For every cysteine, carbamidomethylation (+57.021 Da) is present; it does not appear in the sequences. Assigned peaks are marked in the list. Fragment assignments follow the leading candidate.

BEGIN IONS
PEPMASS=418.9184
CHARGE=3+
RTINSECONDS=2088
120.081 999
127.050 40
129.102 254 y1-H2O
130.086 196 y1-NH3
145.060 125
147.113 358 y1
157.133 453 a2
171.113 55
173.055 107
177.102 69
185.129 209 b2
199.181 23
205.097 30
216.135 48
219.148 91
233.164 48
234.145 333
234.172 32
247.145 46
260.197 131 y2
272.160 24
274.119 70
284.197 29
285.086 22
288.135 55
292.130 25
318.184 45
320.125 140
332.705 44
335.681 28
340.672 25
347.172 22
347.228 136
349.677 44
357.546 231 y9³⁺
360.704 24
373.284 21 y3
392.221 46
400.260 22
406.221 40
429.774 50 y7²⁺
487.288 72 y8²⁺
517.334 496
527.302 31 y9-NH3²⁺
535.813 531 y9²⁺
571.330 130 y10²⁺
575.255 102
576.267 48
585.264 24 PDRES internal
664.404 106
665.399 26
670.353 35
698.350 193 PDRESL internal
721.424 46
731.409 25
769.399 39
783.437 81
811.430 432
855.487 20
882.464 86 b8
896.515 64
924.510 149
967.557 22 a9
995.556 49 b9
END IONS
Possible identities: {"LAPDRESLLLK": 0.99}
Mods: none
Monoisotopic mass: 1253.7343 Da
Precursor error: -0.8 ppm
Bond coverage: 7 of 10
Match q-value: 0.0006
Another precursor seems to contribute: DGFVALSK (2+), giving b2 (173.055), y2 (234.145), b3 (320.125), y3 (347.228), y5 (517.334), y6 (664.404), y7 (721.424)

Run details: The study's record names Homo sapiens and Mus musculus. The sample: strain: C57BL/6; material: cerebellum; genotype: wild type; extract: whole tissue lysate (8 M urea); method: Orbitrap Exploris 480. Digestion: trypsin. Fragmentation by HCD.